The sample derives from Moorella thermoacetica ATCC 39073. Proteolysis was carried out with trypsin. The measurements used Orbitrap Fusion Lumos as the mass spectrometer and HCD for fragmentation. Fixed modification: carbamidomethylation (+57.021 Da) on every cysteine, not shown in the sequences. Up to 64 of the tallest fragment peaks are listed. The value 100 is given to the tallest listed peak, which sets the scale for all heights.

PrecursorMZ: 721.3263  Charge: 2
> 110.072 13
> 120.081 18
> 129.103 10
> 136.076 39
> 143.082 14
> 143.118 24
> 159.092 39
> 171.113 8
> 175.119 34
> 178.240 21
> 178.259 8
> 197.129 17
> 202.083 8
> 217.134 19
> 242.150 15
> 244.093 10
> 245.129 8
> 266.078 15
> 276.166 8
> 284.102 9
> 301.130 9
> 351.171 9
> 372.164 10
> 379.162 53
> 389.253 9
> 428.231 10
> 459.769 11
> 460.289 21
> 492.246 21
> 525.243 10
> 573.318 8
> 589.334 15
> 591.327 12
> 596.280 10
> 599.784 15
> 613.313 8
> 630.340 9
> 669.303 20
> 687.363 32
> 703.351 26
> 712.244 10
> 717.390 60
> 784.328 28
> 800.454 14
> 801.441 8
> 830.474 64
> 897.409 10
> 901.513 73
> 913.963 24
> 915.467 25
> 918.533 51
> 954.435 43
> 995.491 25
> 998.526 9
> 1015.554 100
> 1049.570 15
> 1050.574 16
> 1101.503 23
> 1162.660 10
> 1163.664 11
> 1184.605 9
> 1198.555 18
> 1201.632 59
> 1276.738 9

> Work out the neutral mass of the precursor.
By the relation M = (m/z − 1.00728) × 2, M is 1440.638 Da.

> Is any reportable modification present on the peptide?
No modification to report.

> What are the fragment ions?
y1 175.119
y5 669.303
y6 784.328
y7 897.409
y8 954.435
y9 1101.503
y10 1198.555
y10^2 599.784
b2 244.093
F immonium 120.081

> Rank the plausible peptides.
ENPFGIDFSEMR [0.99]

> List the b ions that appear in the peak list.
b2.

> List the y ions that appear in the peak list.
y1, y5, y6, y7, y8, y9 and y10.

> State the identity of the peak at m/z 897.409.
Peak m/z 897.409 -> y7: the last 7 residues (IDFSEMR), charge 1+.

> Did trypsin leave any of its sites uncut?
No missed cleavages.